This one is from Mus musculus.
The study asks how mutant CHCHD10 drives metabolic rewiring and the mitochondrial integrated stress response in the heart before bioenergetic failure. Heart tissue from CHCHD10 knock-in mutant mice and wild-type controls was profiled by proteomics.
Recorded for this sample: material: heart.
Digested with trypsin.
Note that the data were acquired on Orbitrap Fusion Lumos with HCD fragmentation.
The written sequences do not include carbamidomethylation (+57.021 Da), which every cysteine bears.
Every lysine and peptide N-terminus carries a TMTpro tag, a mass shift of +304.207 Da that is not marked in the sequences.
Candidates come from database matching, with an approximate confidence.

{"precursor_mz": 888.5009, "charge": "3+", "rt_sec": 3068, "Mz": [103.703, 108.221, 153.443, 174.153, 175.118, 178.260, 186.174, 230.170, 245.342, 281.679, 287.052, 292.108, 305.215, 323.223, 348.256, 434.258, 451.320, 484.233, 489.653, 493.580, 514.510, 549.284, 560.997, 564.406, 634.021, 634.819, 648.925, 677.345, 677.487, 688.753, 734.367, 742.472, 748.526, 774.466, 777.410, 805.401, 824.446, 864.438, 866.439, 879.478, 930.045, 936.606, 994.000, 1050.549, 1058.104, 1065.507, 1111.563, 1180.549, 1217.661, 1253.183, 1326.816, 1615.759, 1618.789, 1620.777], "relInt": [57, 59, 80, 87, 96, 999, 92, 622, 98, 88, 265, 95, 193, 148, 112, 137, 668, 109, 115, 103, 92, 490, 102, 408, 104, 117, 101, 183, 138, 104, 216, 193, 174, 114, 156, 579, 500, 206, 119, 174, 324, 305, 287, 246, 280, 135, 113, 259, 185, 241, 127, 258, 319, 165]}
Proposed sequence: EDGAGAPYDKDSTAIIK
Estimated confidence: 0.99
Next best: none close
Molecular formula: C99[13C]21H194N22[15N]6O38 | Precursor mass error: +6.5 ppm | Share of listed intensity explained: 48% | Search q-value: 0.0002 | Taxon: Mus musculus
Ion assignments:
cleaved tag: 305.215
b1: 434.258
y1: 451.320
b2: 549.284
y2: 564.406
b4: 677.345
y3: 677.487
b5: 734.367
y8++: 742.472
y4: 748.526
a6: 777.410
b6: 805.401
b11++: 864.438
y11++: 930.045
y6: 936.606
b14++: 994.000
b15++: 1050.549
y15++: 1058.104
b8: 1065.507
b9: 1180.549